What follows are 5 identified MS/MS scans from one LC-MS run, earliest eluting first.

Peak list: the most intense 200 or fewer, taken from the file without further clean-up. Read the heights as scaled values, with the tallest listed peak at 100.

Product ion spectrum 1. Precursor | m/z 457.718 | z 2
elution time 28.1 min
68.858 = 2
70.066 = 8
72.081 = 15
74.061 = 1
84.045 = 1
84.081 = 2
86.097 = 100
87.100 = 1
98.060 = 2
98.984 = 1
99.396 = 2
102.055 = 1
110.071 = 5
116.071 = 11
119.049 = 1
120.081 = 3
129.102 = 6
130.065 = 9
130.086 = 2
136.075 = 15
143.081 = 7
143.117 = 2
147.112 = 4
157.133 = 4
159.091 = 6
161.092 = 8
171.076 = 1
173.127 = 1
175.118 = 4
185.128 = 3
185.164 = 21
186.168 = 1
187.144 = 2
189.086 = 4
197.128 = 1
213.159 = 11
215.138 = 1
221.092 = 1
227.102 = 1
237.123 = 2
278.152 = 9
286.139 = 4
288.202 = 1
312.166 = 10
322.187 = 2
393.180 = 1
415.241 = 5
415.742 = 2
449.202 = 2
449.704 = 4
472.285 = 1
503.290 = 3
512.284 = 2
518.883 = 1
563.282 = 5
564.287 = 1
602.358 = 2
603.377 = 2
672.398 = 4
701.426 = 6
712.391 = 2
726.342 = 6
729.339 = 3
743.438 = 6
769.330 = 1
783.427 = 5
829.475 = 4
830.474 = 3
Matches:
1. STYGLDMK, 95%
Chemical formula: C39H63N9O14S
What each peak is:
| m/z | ion |
|---|---|
| 147.11 | y1 |
| 278.15 | y2 |
| 393.18 | y3 |
| 563.28 | y5 |
| 726.34 | y6 |
| 189.09 | b2 |
| 129.10 | y1-H2O |
| 130.09 | y1-NH3 |
| 171.08 | b2-H2O |
| 161.09 | a2 |
| 449.20 | parent-NH3^2+ |
| 221.09 | int. YG |
| 286.14 | int. GLD |
| 74.06 | Imm-T |
| 84.08 | Imm-K-NH3 |
| 86.10 | Imm-L/I |
| 136.08 | Imm-Y |
| 87.10 | Imm-L/I isotope |
| 564.29 | y5 isotope |

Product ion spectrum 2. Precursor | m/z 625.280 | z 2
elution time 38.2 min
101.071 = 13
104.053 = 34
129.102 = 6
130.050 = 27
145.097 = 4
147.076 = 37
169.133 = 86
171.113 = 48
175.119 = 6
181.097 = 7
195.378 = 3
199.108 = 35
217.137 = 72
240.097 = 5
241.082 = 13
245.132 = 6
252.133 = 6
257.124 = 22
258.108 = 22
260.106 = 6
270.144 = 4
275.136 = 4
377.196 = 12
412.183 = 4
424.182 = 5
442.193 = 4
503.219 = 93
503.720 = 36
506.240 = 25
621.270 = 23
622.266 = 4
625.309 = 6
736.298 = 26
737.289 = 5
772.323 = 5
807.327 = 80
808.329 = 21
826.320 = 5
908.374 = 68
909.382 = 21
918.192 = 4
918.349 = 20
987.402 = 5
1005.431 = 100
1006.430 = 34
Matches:
1. LMPTADDEMAR, 99%
Chemical formula: C50H84N14O19S2
What each peak is:
| m/z | ion |
|---|---|
| 175.12 | y1 |
| 377.20 | y3 |
| 506.24 | y4 |
| 621.27 | y5 |
| 736.30 | y6 |
| 807.33 | y7 |
| 908.37 | y8 |
| 1005.43 | y9 |
| 503.22 | y9^2+ |
| 245.13 | b2 |
| 217.14 | a2 |
| 171.11 | int. PT-CO |
| 181.10 | int. PT-H2O |
| 199.11 | int. PT |
| 252.13 | int. PTA-H2O |
| 270.14 | int. PTA |
| 104.05 | Imm-M |
| 503.72 | y9^2+ isotope |
| 808.33 | y7 isotope |
| 909.38 | y8 isotope |
| 1006.43 | y9 isotope |

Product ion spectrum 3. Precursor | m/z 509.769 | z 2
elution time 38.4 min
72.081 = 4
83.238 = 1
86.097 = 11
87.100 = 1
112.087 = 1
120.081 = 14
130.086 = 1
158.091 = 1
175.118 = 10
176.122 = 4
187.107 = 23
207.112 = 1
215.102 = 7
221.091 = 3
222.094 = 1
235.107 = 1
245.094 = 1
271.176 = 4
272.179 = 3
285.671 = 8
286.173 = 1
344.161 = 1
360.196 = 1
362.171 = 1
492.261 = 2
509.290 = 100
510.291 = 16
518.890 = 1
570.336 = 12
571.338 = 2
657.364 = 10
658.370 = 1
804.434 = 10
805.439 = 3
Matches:
1. DVFSPIGQR, 99%
Chemical formula: C45H71N13O14
What each peak is:
| m/z | ion |
|---|---|
| 175.12 | y1 |
| 360.20 | y3 |
| 570.34 | y5 |
| 285.67 | y5^2+ |
| 657.36 | y6 |
| 804.43 | y7 |
| 215.10 | b2 |
| 362.17 | b3 |
| 158.09 | y1-NH3 |
| 344.16 | b3-H2O |
| 187.11 | a2 |
| 207.11 | int. FS-CO |
| 235.11 | int. FS |
| 72.08 | Imm-V |
| 86.10 | Imm-L/I |
| 112.09 | Imm-R-NH3 |
| 120.08 | Imm-F |
| 87.10 | Imm-L/I isotope |
| 286.17 | y5^2+ isotope |
| 571.34 | y5 isotope |
| 658.37 | y6 isotope |
| 805.44 | y7 isotope |

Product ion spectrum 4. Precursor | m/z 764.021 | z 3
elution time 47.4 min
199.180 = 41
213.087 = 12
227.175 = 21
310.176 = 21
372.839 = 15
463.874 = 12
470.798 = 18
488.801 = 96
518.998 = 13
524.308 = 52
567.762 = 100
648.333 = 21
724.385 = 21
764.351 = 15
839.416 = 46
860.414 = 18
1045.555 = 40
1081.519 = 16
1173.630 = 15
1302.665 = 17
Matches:
1. GSIKDFPDFDSNQDAETLYK, 90%
Chemical formula: C101H148N24O37
What each peak is:
| m/z | ion |
|---|---|
| 310.18 | y2 |
| 524.31 | y4 |
| 724.39 | y6 |
| 839.42 | y7 |
| 1081.52 | y9 |
| 648.33 | b6 |
| 860.41 | b8 |

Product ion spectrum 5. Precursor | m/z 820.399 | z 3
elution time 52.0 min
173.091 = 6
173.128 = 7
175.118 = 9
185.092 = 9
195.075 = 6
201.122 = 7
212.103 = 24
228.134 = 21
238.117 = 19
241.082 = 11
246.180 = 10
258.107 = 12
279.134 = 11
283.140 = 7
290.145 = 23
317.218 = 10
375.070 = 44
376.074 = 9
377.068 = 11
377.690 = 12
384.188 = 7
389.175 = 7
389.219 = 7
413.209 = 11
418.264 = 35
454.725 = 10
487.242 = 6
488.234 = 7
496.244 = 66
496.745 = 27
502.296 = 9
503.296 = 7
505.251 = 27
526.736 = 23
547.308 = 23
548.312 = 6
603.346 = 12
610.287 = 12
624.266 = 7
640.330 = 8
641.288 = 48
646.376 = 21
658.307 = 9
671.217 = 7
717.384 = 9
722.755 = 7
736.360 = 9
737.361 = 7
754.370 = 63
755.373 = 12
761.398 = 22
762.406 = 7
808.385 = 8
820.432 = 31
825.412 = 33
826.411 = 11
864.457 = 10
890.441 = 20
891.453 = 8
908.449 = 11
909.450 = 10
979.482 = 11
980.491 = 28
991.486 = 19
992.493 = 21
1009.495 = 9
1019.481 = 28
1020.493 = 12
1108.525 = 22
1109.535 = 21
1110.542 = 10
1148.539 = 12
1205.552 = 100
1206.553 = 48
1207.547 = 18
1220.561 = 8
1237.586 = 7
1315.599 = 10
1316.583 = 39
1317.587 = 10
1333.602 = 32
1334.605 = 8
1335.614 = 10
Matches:
1. NPATGEALATTVQGEEEDVETAVK, 99%
Chemical formula: C102H167N27O43
What each peak is:
| m/z | ion |
|---|---|
| 246.18 | y2 |
| 317.22 | y3 |
| 418.26 | y4 |
| 547.31 | y5 |
| 646.38 | y6 |
| 761.40 | y7 |
| 890.44 | y8 |
| 1019.48 | y9 |
| 1148.54 | y10 |
| 1205.55 | y11 |
| 1333.60 | y12 |
| 212.10 | b2 |
| 283.14 | b3 |
| 384.19 | b4 |
| 641.29 | b7 |
| 754.37 | b8 |
| 825.41 | b9 |
| 201.12 | y4-NH3^2+ |
| 1315.60 | y12-H2O |
| 1316.58 | y12-NH3 |
| 658.31 | y12-H2O^2+ |
| 195.08 | b2-NH3 |
| 624.27 | b7-NH3 |
| 736.36 | b8-H2O |
| 808.39 | b9-NH3 |
| 908.45 | b10-H2O |
| 1009.50 | b11-H2O |
| 173.09 | int. AT |
| 228.13 | int. VQ |
| 258.11 | int. GEA |
| 548.31 | y5 isotope |
| 737.36 | b8-H2O isotope |
| 755.37 | b8 isotope |
| 762.41 | y7 isotope |
| 826.41 | b9 isotope |
| 909.45 | b10-H2O isotope |
| 1020.49 | y9 isotope |
| 1206.55 | y11 isotope |
| 1207.55 | y11 2nd isotope |
| 1317.59 | y12-NH3 isotope |
| 1334.61 | y12 isotope |
| 1335.61 | y12 2nd isotope |

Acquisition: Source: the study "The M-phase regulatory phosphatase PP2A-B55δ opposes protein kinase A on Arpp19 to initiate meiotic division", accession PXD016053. The biological material was derived from Xenopus laevis. Digest: trypsin. Source instrument: Q Exactive Plus.